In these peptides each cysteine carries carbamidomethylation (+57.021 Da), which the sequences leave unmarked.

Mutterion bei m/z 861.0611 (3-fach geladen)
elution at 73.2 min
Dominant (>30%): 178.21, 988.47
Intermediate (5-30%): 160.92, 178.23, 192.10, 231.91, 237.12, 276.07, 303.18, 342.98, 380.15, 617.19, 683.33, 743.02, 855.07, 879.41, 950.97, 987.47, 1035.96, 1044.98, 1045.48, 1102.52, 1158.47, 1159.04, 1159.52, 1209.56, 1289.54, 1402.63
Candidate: YTDLDSELK[GG]IMCTVDHQDQR
Estimated probability: 99%
Modifications: a diglycine remnant of ubiquitin on K9; Calculated mass: 2580.1585 Da; Precursor mass error: +1.2 ppm; Share of listed intensity explained: 48%; Species: Homo sapiens; Observed mass: 2580.161 Da
Peak assignments: 303.18: y2 | 683.33: y5 | 1158.47: y9 | 1289.54: y10 | 1402.63: y11 | 879.41: y13^2 | 987.47: y15^2 | 1044.98: y16^2 | 1159.04: y18^2 | 1209.56: y19^2 | 380.15: b3 | 1035.96: y16-H2O^2 | 237.12: a2 | 855.07: p-H2O^3 | 1045.48: y16^2+i

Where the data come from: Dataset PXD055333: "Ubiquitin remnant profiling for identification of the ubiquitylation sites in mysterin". Sample origin: Homo sapiens. Experimental condition: strain: HEK293T; material: cells; genotype: mysterin RING finger and RZ finger mutant (H4014N/H4509A) overexpression; extract: K-ε-GG ubiquitin remnant peptide enrichment. The peptides come from proteins digested with trypsin. MS instrument: Orbitrap Fusion Lumos | fragmentation: HCD.